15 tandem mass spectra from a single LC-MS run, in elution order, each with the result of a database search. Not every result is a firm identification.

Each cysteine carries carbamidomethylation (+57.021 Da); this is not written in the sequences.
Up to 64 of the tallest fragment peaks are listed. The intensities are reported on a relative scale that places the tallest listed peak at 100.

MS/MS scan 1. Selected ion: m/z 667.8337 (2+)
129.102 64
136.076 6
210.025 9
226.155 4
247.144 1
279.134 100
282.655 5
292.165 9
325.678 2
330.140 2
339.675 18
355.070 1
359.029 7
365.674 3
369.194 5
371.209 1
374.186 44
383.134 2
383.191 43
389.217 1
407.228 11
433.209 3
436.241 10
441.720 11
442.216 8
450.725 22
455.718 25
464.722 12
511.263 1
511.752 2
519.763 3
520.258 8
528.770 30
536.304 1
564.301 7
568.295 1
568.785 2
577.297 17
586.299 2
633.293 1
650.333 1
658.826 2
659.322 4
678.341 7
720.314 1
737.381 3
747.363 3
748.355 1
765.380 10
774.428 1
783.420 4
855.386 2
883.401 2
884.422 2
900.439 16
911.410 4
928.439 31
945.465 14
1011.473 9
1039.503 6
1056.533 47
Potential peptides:
#1 R[Dimethyl]GGHQNSYKPY (prob. 0.85)
Cleavages seen: 7 of 10
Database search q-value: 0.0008
Matched peaks:
136.076,imm. Y
226.155,internal KP
279.134,y2
282.655,b5++
292.165,internal YK
330.140,internal QNS
339.675,b6++
374.186,b7-H2O++
383.191,b7++
389.217,y3-H2O
407.228,y3
436.241,b4
455.718,b8-H2O++
464.722,b8++
519.763,b9-H2O++
520.258,b9-NH3++
528.770,b9++
536.304,a5
564.301,b5
568.295,b10-H2O++
568.785,b10-NH3++
577.297,b10++
658.826,parent-H2O++
659.322,parent-NH3++
678.341,b6
737.381,a7
747.363,b7-H2O
748.355,b7-NH3
765.380,b7
900.439,a8
911.410,b8-NH3
928.439,b8
1039.503,b9-NH3
1056.533,b9

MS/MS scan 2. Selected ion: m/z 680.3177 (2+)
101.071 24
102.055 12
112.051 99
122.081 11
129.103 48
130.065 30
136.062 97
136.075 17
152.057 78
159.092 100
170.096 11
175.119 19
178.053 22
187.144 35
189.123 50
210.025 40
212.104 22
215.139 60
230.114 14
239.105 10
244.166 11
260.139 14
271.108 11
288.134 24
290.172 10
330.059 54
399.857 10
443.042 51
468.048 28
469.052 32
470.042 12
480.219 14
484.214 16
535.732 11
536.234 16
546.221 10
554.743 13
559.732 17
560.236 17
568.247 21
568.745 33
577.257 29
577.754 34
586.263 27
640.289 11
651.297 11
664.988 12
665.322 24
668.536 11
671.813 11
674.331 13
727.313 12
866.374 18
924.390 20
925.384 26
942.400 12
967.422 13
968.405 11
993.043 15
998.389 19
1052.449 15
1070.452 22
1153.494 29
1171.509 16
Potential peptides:
#1 WTSQHSNTQTLG (prob. 0.99)
Cleavages seen: 6 of 11
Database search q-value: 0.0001
Specificity: one end was not made by the enzyme
Matched peaks:
101.071,imm. Q
159.092,imm. W
189.123,y2
260.139,a2
288.134,b2
290.172,y3
535.732,b9++
577.257,b10-H2O++
577.754,b10-NH3++
586.263,b10++
640.289,b5
671.813,parent-NH3++
727.313,b6
924.390,b8-H2O
925.384,b8-NH3
942.400,b8
1052.449,b9-H2O
1070.452,b9
1153.494,b10-H2O
1171.509,b10

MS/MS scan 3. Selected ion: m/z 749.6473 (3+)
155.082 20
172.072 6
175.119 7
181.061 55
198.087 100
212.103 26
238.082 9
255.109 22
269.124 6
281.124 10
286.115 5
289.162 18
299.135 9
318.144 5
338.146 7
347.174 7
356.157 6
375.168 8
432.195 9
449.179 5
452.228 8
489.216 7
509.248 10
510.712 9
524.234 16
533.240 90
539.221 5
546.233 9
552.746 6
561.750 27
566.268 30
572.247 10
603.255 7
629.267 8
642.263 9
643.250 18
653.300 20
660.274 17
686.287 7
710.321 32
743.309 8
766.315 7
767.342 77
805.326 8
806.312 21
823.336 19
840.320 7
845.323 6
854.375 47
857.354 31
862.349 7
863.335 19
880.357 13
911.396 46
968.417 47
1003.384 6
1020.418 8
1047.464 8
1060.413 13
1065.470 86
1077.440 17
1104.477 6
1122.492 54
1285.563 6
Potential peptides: none found

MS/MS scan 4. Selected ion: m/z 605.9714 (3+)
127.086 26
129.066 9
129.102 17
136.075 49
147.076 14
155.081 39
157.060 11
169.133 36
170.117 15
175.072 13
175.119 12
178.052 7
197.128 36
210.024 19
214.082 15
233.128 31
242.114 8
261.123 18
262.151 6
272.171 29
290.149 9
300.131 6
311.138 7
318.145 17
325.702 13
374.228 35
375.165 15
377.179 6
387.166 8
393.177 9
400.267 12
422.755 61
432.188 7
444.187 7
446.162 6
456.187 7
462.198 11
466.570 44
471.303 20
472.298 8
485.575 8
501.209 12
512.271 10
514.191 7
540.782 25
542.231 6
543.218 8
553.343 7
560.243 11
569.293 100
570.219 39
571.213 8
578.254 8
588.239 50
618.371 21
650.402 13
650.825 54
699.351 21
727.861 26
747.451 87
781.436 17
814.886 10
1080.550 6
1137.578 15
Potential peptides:
#1 GRSSGPHGGGGQYFAKPR (prob. 0.99)
Cleavages seen: 9 of 17
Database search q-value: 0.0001
Specificity: one end was not made by the enzyme
Matched peaks:
136.075,imm. Y
175.119,y1
242.114,internal SGP
272.171,y2
300.131,internal GGGQ
400.267,y3
471.303,y4
512.271,y9++
540.782,y10++
569.293,y11++
618.371,y5
781.436,y6
1080.550,y10
1137.578,y11

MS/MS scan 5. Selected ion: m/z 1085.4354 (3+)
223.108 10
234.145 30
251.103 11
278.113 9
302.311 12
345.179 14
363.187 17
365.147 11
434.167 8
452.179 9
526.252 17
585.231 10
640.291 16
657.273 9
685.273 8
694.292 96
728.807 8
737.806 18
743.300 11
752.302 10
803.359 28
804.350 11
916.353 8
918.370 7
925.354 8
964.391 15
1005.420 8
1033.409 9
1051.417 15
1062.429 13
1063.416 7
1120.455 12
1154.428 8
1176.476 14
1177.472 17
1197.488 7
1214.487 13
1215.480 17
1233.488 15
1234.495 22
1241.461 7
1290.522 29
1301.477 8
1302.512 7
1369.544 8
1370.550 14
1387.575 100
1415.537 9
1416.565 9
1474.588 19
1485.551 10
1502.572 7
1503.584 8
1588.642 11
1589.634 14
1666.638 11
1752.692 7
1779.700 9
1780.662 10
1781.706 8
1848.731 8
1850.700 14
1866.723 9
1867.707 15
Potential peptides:
#1 GYNHGQGSYSYSN[Deamidated]SYNSPGGGGGSDYNYESK (prob. 0.60)
#2 GYNHGQGSYSYSNSYNSPGGGGGSDYNYESK selected as M+1 (prob. 0.20)
Either deamidation, or the instrument picked a heavier isotope.
Matched peaks under the best match:
223.108,internal SY-CO
234.145,y2
251.103,internal SY
278.113,internal YN
345.179,y3-H2O
363.187,y3
365.147,internal SYN
452.179,internal SYNS
526.252,y4
640.291,y5
657.273,b6
685.273,y14-H2O++
694.292,y14++
728.807,y15-H2O++
737.806,y15++
743.300,b14-H2O++
752.302,b14++
803.359,y6
918.370,y7
925.354,b17-H2O++
964.391,b9
1005.420,y8
1033.409,b10-H2O
1051.417,b10
1062.429,y9
1176.476,y11
1177.472,y11 isotope
1214.487,b11
1215.480,y12-H2O
1233.488,y12
1234.495,y12 isotope
1290.522,y13
1369.544,y14-H2O
1370.550,y14-NH3
1387.575,y14
1416.565,b13
1474.588,y15
1485.551,b14-H2O
1502.572,b29-NH3++
1503.584,b14
1588.642,y16
1589.634,y16 isotope
1666.638,b15
1752.692,a16
1780.662,b16
1850.700,b17-NH3
1867.707,b17

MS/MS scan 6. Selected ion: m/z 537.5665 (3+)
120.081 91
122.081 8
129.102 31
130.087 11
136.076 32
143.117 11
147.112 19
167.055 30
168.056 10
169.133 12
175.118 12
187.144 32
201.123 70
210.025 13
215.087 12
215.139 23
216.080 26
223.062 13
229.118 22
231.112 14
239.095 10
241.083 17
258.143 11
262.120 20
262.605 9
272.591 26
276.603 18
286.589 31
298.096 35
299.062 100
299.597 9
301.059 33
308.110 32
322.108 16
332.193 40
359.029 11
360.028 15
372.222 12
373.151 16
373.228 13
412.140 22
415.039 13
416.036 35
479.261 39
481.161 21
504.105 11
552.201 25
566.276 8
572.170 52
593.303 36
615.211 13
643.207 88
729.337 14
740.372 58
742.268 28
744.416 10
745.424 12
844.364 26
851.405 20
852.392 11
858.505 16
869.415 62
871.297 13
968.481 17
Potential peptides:
#1 CHNCAVEFNFGQK (prob. 0.99)
Cleavages seen: 10 of 12
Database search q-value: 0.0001
Specificity: one end was not made by the enzyme
Matched peaks:
120.081,imm. F
129.102,y1-H2O
130.087,y1-NH3
147.112,y1
201.123,internal VE-CO
229.118,internal VE
258.143,y2-NH3
262.120,internal FN
286.589,b4++
298.096,b2
322.108,b5++
332.193,y3
412.140,b3
479.261,y4
572.170,b4
593.303,y5
615.211,a5
643.207,b5
740.372,y6
742.268,b6
851.405,y7-H2O
852.392,y7-NH3
869.415,y7
968.481,y8

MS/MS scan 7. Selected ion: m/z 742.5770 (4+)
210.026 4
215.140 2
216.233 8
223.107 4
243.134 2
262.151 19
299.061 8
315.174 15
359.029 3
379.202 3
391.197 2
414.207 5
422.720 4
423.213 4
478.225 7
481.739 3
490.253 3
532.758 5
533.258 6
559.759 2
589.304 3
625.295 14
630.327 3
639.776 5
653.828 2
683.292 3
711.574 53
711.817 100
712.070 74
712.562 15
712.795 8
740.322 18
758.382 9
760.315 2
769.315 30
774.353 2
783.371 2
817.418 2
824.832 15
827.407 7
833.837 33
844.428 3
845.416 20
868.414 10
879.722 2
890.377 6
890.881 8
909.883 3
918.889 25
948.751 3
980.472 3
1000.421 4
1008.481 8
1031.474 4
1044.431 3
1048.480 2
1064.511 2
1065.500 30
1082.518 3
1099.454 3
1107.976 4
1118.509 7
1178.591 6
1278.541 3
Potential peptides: unassigned

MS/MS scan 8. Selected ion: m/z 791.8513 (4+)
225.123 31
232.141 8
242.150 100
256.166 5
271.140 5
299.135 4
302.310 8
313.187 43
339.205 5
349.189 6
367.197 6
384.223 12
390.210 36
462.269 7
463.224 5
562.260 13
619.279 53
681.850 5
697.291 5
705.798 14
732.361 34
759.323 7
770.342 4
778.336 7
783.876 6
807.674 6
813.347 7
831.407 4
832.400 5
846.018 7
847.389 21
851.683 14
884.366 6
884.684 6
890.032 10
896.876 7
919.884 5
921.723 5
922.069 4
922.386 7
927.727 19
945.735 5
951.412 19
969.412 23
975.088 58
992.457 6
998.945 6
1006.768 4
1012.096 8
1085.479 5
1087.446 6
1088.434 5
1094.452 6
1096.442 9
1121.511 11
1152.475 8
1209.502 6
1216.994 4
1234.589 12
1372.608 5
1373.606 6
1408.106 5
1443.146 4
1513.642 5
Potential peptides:
#1 LQAALDDEEAGGRPAMEPGNGSLDLGGDSAGR with a calcium ion in place of two protons (+37.947 Da); the site is not settled (prob. 0.40)
Matched peaks:
225.123,b2-NH3
232.141,y2
242.150,b2
256.166,internal AAL
271.140,internal QAA
313.187,b3
367.197,b4-NH3
384.223,b4
390.210,y4
562.260,y6
619.279,y7
732.361,y8
770.342,y24+++
813.347,y25+++
847.389,y9
851.683,y26+++
890.032,y27+++
896.876,b17++
919.884,y19++
927.727,y28+++
951.412,y29+++
975.088,y30+++
1094.452,b22-NH3++

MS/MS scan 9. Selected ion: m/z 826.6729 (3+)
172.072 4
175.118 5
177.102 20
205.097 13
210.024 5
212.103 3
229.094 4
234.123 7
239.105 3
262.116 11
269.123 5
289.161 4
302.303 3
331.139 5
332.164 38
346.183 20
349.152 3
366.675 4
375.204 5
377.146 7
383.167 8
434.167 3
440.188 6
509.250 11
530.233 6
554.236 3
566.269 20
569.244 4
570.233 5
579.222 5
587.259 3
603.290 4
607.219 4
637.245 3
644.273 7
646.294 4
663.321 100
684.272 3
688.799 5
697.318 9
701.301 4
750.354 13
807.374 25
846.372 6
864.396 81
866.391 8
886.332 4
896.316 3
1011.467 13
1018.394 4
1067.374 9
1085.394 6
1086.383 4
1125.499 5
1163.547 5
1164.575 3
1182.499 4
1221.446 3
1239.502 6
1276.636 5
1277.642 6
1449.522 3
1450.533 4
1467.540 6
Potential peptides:
#1 GFGDGYN[Ammonia-loss]GYGGGPGGGNFGGSPGYGGGR (prob. 0.70)
Matched peaks:
172.072,internal GN
175.118,y1
177.102,a2
205.097,b2
212.103,internal GGP
229.094,internal GGN
234.123,a3
262.116,b3
269.123,internal GGGP
289.161,y3
332.164,y7++
346.183,y4
349.152,a4
366.675,y8-H2O++
377.146,b4
383.167,internal PGGGN
434.167,b5
509.250,y5
530.233,internal PGGGNF
566.269,y6
579.222,b6-H2O
646.294,y7-NH3
663.321,y7
688.799,y16-NH3++
697.318,y16++
750.354,y8
807.374,y9
864.396,y10
896.316,b9-H2O
1011.467,y11
1067.374,b12-H2O
1085.394,b12
1125.499,y12
1221.446,b14-H2O
1239.502,parent++
1450.533,b17-NH3
1467.540,b17

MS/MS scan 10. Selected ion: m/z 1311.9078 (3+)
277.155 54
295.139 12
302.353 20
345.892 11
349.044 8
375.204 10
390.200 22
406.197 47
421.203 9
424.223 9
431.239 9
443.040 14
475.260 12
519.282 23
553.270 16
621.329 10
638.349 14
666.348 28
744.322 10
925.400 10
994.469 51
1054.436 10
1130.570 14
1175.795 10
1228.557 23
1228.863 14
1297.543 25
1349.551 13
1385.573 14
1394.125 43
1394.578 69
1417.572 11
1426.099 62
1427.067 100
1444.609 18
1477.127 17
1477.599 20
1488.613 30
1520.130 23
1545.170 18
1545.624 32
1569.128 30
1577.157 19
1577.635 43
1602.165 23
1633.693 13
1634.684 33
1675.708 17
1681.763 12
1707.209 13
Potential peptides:
#1 YIELFLNSTPGGGSGM[Oxidation]GGSGMGGYGRDGMDNQGGYGSVGR selected as M+2 (prob. 0.40)
#2 YIELFLNSTPGGGSGMGGSGM[Oxidation]GGYGRDGMDNQGGYGSVGR selected as M+2 (prob. 0.35)
#3 YIELFLNSTP[Oxidation]GGGSGMGGSGMGGYGRDGMDNQGGYGSVGR selected as M+2 (prob. 0.10)
#4 YIELFLNSTPGGGSGMGGSGMGGYGRDGM[Oxidation]DNQGGYGSVGR selected as M+2 (prob. 0.05)
The fragments leave the site open.
Matched peaks under the best match:
277.155,b2
375.204,internal FLN
390.200,internal ELF
406.197,b3
475.260,y5
519.282,b4
666.348,b5
994.469,y10
1297.543,y13
1394.578,y14-H2O
1417.572,y31-NH3++
1426.099,y31++
1520.130,y33++
1577.157,y34++
1633.693,y35++
1707.209,y36++

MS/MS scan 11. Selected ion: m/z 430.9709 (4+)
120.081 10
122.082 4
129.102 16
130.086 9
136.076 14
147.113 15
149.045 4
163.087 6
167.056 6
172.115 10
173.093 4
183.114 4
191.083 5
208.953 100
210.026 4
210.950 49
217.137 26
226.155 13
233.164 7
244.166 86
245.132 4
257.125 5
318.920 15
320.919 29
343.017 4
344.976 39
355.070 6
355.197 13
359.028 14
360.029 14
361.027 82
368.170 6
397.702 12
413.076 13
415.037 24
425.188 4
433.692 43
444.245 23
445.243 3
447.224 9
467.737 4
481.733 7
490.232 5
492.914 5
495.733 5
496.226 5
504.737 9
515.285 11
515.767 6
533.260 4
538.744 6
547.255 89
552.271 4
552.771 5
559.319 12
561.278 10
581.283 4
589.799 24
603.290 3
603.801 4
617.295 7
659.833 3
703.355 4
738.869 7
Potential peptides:
#1 MIAGQVLDINLAAEPK with a calcium ion in place of two protons (+37.947 Da); the site is not settled (prob. 0.90)
Matched peaks:
129.102,y1-H2O
130.086,y1-NH3
147.113,y1
217.137,a2
226.155,y2-H2O
244.166,y2
245.132,b2
257.125,internal AGQ
355.197,y3-H2O
444.245,y4
495.733,y9-H2O++
496.226,y9-NH3++
504.737,y9++
515.285,y5
552.271,y10-H2O++
552.771,y10-NH3++
561.278,y10++
703.355,y13++
738.869,y14++

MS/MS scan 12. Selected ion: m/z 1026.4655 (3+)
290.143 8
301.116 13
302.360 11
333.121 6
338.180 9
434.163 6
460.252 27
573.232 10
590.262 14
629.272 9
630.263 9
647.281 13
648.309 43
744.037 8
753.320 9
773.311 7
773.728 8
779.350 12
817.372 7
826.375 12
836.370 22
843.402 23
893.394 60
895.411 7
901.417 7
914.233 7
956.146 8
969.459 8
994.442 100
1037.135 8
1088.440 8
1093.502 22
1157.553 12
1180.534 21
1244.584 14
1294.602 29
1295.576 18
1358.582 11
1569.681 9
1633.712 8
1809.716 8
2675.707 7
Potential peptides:
#1 IGSSNMGPVGSGISGGM[Oxidation]GSMNSVTGGMGMGLDR selected as M+3 (prob. 0.75)
#2 IGSSNMGPVGSGISGGMGSM[Oxidation]NSVTGGMGMGLDR selected as M+3 (prob. 0.10)
The fragments leave the site open.
Matched peaks under the best match:
290.143,y2
333.121,internal SNM
460.252,y4
573.232,b6-NH3
590.262,b6
629.272,b7-H2O
630.263,b7-NH3
647.281,b7
648.309,y6
779.350,y7
826.375,b9-NH3
836.370,y8
843.402,b9
893.394,y9
969.459,b11-H2O
994.442,y10
1093.502,y11
1157.553,b13
1180.534,y12
1244.584,b14
1294.602,y13
1569.681,y16

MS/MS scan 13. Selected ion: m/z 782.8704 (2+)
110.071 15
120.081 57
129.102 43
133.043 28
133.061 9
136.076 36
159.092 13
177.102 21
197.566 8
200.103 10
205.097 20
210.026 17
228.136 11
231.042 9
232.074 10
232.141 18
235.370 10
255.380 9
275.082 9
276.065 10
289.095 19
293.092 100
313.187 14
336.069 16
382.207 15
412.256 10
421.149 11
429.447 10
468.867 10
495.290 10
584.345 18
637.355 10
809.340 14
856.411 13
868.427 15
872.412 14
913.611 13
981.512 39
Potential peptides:
#1 QALVEFEDVLGACN (prob. 0.85)
Cleavages seen: 6 of 13
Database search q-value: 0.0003
Specificity: one end was not made by the enzyme
Matched peaks:
120.081,imm. F
133.043,imm. C(cam)
133.061,y1
200.103,b2
275.082,y2-H2O
276.065,y2-NH3
289.095,internal GAC
293.092,y2
313.187,b3
412.256,b4
421.149,y4

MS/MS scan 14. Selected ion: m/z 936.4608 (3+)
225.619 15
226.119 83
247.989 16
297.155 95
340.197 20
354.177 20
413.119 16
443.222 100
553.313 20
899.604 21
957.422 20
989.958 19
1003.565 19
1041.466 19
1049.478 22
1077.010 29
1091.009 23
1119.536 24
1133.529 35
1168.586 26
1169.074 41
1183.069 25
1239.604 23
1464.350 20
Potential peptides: unidentified

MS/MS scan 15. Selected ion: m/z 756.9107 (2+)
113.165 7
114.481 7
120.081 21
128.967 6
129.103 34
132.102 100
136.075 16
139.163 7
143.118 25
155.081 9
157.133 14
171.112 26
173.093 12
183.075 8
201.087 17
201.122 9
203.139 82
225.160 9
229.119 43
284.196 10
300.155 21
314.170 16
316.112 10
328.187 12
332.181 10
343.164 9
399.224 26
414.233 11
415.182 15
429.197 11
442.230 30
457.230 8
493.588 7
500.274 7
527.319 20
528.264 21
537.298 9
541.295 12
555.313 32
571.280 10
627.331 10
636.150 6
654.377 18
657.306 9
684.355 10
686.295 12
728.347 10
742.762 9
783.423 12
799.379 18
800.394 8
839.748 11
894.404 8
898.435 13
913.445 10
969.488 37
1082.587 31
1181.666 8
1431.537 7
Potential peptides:
#1 GLIDGVVEADLVEAL (prob. 0.99)
Cleavages seen: 10 of 14
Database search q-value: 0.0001
Specificity: one end was not made by the enzyme
Matched peaks:
132.102,y1
143.118,a2
171.112,b2
173.093,internal EA-CO
183.075,internal EA-H2O
201.087,internal EA
201.122,internal ID-CO
203.139,y2
229.119,internal ID
284.196,b3
300.155,internal VEA
314.170,y3-H2O
316.112,internal EAD
328.187,internal VVE
332.181,y3
399.224,b4
415.182,internal VEAD
429.197,internal EADL
457.230,internal DLVE
527.319,a6
537.298,b6-H2O
555.313,b6
654.377,b7
783.423,b8
969.488,b10

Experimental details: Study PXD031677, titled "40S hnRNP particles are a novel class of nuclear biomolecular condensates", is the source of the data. Sample origin: Homo sapiens. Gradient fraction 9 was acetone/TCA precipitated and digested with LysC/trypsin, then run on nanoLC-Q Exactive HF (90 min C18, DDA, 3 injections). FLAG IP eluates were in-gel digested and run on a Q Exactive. Digest: trypsin.